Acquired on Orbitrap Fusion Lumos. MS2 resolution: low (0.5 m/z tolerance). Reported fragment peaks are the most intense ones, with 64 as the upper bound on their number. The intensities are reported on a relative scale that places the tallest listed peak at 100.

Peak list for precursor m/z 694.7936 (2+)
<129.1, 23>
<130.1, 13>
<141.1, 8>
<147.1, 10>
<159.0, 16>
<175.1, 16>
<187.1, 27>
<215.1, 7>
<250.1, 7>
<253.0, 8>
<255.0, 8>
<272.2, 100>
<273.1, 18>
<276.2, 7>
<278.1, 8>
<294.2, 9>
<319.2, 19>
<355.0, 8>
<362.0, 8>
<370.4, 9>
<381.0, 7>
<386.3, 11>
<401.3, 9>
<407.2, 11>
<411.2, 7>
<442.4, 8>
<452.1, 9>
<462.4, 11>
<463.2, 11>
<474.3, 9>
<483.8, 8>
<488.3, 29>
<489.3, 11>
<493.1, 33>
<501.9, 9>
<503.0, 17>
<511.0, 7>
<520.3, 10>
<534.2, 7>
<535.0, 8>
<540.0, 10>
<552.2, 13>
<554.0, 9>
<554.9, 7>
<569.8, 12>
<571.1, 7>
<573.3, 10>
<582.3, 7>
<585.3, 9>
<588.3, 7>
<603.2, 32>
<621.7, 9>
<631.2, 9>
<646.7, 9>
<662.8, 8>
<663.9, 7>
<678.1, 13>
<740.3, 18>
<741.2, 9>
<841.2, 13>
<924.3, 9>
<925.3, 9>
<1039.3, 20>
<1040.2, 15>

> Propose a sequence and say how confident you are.
GEVDM(+15.99)THDSEPR (confidence 99%)

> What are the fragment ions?
a2 159.0 | y1 175.1 | b2 187.1 | y2-NH3 255.0 | y2 272.2 | y3 or b4 401.3 | y4 488.3 | y4 isotope 489.3 | a5 520.3 | y9++ 552.2 | y5 603.2 | b6-H2O 631.2 | y6 740.3 | y6 isotope 741.2

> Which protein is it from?
Nucleotide triphosphate diphosphatase NUDT15 (Nudt15, Q8BG93), residues 98 to 109.

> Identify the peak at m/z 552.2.
m/z 552.2 is assigned as y9++, that is, the last 9 residues (DMTHDSEPR), charge 2+.